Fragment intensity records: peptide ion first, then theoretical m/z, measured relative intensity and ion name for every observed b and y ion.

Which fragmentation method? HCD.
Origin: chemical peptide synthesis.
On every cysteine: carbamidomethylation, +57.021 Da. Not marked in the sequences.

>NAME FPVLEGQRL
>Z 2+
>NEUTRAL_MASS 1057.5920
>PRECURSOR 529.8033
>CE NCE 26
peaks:
245.128 = 0.27 (b2) | 288.203 = 0.01 (y2) | 344.197 = 0.19 (b3) | 358.208 = 0.01 (y6^2) | 407.743 = 0.03 (y7^2) | 416.262 = 0.02 (y3) |
456.269 = 1.00 (y8^2) | 457.281 = 0.08 (b4) | 464.256 = 0.05 (b8^2) | 473.283 = 0.26 (y4) | 586.324 = 0.07 (b5) | 602.326 = 0.41 (y5) |
715.410 = 0.65 (y6) | 814.478 = 0.55 (y7) | 911.531 = 0.13 (y8)
//

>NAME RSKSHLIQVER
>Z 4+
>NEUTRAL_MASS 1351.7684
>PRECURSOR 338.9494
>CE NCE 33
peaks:
175.119 = 0.99 (y1) | 244.140 = 0.07 (b2) | 298.667 = 1.00 (b5^2) | 304.162 = 0.81 (y2) | 355.209 = 0.89 (b6^2) | 372.235 = 0.05 (b3) |
403.230 = 0.54 (y3) | 411.751 = 0.13 (b7^2) | 459.267 = 0.05 (b4) | 531.289 = 0.14 (y4) | 596.326 = 0.22 (b5) | 709.410 = 0.06 (b6)
//

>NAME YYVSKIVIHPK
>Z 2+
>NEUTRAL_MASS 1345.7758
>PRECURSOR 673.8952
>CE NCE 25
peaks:
147.113 = 0.03 (y1) | 244.166 = 1.00 (y2) | 327.134 = 0.69 (b2) | 381.224 = 0.26 (y3) | 417.782 = 0.02 (y7^2) | 426.202 = 0.20 (b3) |
461.298 = 0.09 (y8^2) | 494.309 = 0.13 (y4) | 510.832 = 0.78 (y9^2) | 513.234 = 0.13 (b4) | 552.316 = 0.11 (b9^2) | 592.364 = 0.29 (y10^2) |
593.377 = 0.32 (y5) | 600.842 = 0.03 (b10^2) | 641.329 = 0.12 (b5) | 706.461 = 0.48 (y6) | 754.413 = 0.17 (b6) | 834.556 = 0.23 (y7) |
853.482 = 0.07 (b7) | 921.588 = 0.69 (y8) | 966.566 = 0.21 (b8) | 1020.656 = 0.40 (y9) | 1103.625 = 0.78 (b9)
//

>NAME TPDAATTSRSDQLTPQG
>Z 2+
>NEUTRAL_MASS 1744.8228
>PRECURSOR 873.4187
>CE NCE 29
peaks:
199.108 = 0.04 (b2) | 204.098 = 0.10 (y2) | 301.151 = 1.00 (y3) | 314.135 = 0.06 (b3) | 385.172 = 0.05 (b4) | 402.198 = 0.11 (y4) |
456.209 = 0.06 (b5) | 552.252 = 0.01 (b11^2) | 557.257 = 0.01 (b6) | 616.281 = 0.06 (b12^2) | 672.823 = 0.08 (b13^2) | 723.347 = 0.06 (b14^2) |
771.873 = 0.02 (b15^2) | 835.903 = 0.02 (b16^2) | 901.437 = 0.02 (b9) | 1001.501 = 0.01 (y9) | 1088.533 = 0.05 (y10) | 1103.496 = 0.07 (b11) |
1189.581 = 0.03 (y11) | 1231.555 = 0.07 (b12) | 1290.628 = 0.08 (y12) | 1344.639 = 0.15 (b13) | 1361.666 = 0.05 (y13) | 1432.703 = 0.02 (y14) |
1445.687 = 0.53 (b14) | 1547.730 = 0.02 (y15)
//

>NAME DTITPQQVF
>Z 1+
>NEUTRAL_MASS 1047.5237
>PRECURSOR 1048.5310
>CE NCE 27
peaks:
330.166 = 0.03 (b3) | 393.213 = 0.08 (y3) | 431.214 = 0.09 (b4) | 618.325 = 1.00 (y5) | 656.325 = 0.04 (b6) | 719.372 = 0.18 (y6) |
784.384 = 0.09 (b7) | 883.452 = 0.18 (b8)
//

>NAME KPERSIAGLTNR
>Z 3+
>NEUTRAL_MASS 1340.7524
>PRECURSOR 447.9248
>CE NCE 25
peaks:
175.119 = 0.01 (y1) | 356.211 = 0.02 (b6^2) | 390.210 = 0.03 (y3) | 391.730 = 0.02 (b7^2) | 476.782 = 0.01 (b9^2) | 494.288 = 0.01 (y9^2) |
558.810 = 0.05 (y10^2) | 560.315 = 0.04 (y5) | 598.331 = 0.02 (b5) | 607.336 = 1.00 (y11^2) | 631.352 = 0.03 (y6)
//

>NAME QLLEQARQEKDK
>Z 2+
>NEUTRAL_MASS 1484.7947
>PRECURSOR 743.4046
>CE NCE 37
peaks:
147.113 = 0.30 (y1) | 242.150 = 0.73 (b2) | 262.140 = 0.83 (y2) | 355.234 = 0.36 (b3) | 390.235 = 0.19 (y3) | 566.291 = 0.16 (y9^2) |
622.833 = 0.28 (y10^2) | 670.352 = 0.29 (b11^2) | 679.375 = 0.21 (y11^2) | 803.437 = 0.22 (y6) | 874.474 = 0.34 (y7) | 1002.533 = 0.49 (y8) |
1096.575 = 0.50 (b9) | 1131.575 = 0.92 (y9) | 1224.670 = 0.27 (b10) | 1244.659 = 1.00 (y10) | 1339.696 = 0.14 (b11) | 1357.743 = 0.17 (y11)
//

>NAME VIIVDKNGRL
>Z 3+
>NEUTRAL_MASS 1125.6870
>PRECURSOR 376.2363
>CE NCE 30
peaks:
132.102 = 0.03 (y1) | 213.160 = 0.32 (b2) | 294.185 = 0.15 (y5^2) | 326.244 = 0.02 (b3) | 345.224 = 0.09 (y3) | 351.698 = 0.33 (y6^2) |
401.233 = 0.68 (y7^2) | 457.775 = 0.57 (y8^2) | 459.267 = 0.36 (y4) | 514.317 = 0.12 (y9^2) | 587.362 = 0.39 (y5) | 702.389 = 1.00 (y6) |
801.458 = 0.56 (y7) | 914.542 = 0.03 (y8)
//

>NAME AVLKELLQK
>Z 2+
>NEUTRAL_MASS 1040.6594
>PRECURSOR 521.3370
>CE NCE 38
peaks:
147.113 = 0.56 (y1) | 171.113 = 1.00 (b2) | 275.171 = 0.38 (y2) | 284.197 = 0.13 (b3) | 379.742 = 0.27 (y6^2) | 388.255 = 0.45 (y3) |
412.292 = 0.07 (b4) | 436.284 = 0.26 (y7^2) | 485.818 = 0.07 (y8^2) | 501.340 = 0.40 (y4) | 541.334 = 0.30 (b5) | 630.382 = 0.65 (y5) |
654.419 = 0.33 (b6) | 758.477 = 0.58 (y6) | 767.503 = 0.11 (b7) | 871.561 = 0.44 (y7) | 970.630 = 0.01 (y8)
//